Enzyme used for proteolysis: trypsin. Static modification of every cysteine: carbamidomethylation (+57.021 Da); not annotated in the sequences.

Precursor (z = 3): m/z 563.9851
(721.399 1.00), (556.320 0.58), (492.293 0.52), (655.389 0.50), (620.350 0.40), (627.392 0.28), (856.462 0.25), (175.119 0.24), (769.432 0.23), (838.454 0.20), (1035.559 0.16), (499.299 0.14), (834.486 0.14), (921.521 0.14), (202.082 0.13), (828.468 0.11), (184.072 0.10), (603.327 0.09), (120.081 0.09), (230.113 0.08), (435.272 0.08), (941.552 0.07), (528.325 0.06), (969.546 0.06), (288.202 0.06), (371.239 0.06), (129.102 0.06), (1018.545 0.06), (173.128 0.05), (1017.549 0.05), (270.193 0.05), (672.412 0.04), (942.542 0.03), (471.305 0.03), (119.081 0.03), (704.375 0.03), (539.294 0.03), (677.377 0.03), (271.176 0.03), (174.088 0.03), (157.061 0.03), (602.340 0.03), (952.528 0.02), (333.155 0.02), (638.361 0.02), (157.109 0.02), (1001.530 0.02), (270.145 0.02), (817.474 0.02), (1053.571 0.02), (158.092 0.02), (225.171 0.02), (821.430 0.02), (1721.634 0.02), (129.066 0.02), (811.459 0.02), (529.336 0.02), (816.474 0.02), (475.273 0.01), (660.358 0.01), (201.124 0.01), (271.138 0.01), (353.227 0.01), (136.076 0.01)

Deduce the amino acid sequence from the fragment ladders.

The precursor sits at m/z 563.9851 with charge 3+, so the neutral mass is 1688.933 Da.

The y series is read from the C-terminus and starts from water plus a proton (19.018):
y1 175.119: +156.101 = R
y2 288.202: +113.083 = L/I
y3 435.272: +147.070 = F
y4 492.293: +57.021 = G
y5 620.350: +128.057 = Q
y6 721.399: +101.049 = T
y7 834.486: +113.087 = L/I
y8 921.521: +87.035 = S
y9 1035.559: +114.038 = N
Subtracting the last y ion from MH+: 654.38 = an unassigned stretch

From a start of one proton (1.007), the b ions read from the N-terminal end:
b2 270.193: +269.186 = perhaps L/I + R (order unknown)
b3 371.239: +101.046 = T
b4 499.299: +128.060 = Q
b5 556.320: +57.021 = G
b6 655.389: +99.069 = V
b7 769.432: +114.043 = N
b8 856.462: +87.030 = S
b9 969.546: +113.084 = L/I

These steps get as far as <gap 269.186>TQGVNSLTQGFLR, leaving the gaps open. Mass does not tell L from I, so L stands for either.

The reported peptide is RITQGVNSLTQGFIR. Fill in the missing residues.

- RI: calculated 269.185, observed 269.186
Calculated mass 1688.932 Da; observed 1688.933 Da.

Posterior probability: 99%
Matched peaks: 175.119 is y1 +R; 288.202 is y2 +I; 435.272 is y3 +F; 492.293 is y4 +G; 620.350 is y5 +Q; 721.399 is y6 +T; 834.486 is y7 +L; 921.521 is y8 +S; 1035.559 is y9 +N; 660.358 is y12^2+ +QGV; 270.193 is b2 +RI; 371.239 is b3 +T; 499.299 is b4 +Q; 556.320 is b5 +G; 655.389 is b6 +V; 769.432 is b7 +N; 856.462 is b8 +S; 969.546 is b9 +L; 157.109 is y1-H2O; 158.092 is y1-NH3; 271.176 is y2-NH3; 603.327 is y5-NH3; 704.375 is y6-NH3; 816.474 is y7-H2O; 1017.549 is y9-H2O; 353.227 is b3-H2O; 539.294 is b5-NH3; 638.361 is b6-NH3; 838.454 is b8-H2O; 952.528 is b9-NH3; 1053.571 is b10-NH3; 471.305 is a4; 528.325 is a5; 627.392 is a6; 828.468 is a8; 941.552 is a9; 173.128 is internal-SL-CO; 174.088 is internal-NS-CO; 184.072 is internal-NS-H2O; 201.124 is internal-SL; 202.082 is internal-NS; 230.113 is internal-TQ; 271.138 is internal-GVN; 333.155 is internal-QGF; 120.081 is Imm-F; 1018.545 is y9-H2O M+1